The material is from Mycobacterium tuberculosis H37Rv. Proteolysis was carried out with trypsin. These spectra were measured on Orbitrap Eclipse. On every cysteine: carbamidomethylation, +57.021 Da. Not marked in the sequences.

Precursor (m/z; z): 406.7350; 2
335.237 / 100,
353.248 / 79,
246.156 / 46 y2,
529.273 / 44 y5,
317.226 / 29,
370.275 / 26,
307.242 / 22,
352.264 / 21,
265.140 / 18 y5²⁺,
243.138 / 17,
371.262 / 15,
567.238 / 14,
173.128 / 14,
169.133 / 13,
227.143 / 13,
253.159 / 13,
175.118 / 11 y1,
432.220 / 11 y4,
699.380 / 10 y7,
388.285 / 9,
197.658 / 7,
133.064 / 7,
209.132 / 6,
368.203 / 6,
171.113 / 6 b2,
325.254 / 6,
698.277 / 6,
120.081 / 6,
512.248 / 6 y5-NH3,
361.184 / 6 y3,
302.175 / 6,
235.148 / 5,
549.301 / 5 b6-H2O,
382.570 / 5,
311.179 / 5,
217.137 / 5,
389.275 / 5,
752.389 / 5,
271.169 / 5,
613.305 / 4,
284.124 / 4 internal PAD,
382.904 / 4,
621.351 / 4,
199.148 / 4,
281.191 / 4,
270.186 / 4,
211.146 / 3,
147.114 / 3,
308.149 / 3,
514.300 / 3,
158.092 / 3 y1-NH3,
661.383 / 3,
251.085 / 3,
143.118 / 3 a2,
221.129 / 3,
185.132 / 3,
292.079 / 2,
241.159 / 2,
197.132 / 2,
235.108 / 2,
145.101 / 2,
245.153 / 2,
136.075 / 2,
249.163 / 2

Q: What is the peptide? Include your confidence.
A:
- LGLPADAR (prob. 0.99)

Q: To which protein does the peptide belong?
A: Riboflavin biosynthesis protein RibBA (ribBA, P9WHF1), residues 332 to 339; the same sequence is also encoded elsewhere (other genes: 1).